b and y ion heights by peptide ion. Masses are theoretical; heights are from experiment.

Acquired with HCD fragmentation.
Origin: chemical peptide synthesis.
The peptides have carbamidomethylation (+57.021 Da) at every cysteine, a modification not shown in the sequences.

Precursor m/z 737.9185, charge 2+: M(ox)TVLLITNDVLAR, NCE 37
175.119|34 "y1", 246.156|8 "y2", 249.090|100 "b2", 348.159|73 "b3", 359.240|11 "y3", 458.309|49 "y4"
461.243|17 "b4", 573.336|10 "y5", 574.327|5 "b5", 687.378|16 "y6", 788.426|75 "y7", 901.510|84 "y8"
902.502|32 "b8", 1014.594|83 "y9", 1127.678|76 "y10", 1226.747|22 "y11", 1327.794|4 "y12"

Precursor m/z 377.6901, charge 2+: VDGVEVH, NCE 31
156.077|100 "y1", 215.103|35 "b2", 255.145|50 "y2", 272.124|14 "b3", 384.188|21 "y3", 483.256|7 "y4"
500.235|8 "b5", 540.278|83 "y5", 655.305|80 "y6"

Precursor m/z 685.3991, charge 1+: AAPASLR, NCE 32
175.119|100 "y1", 240.134|22 "b3", 288.203|11 "y2", 311.171|13 "b4", 375.235|8 "y3", 398.203|16 "b5"
446.272|3 "y4", 511.287|6 "b6", 543.325|24 "y5", 614.362|5 "y6"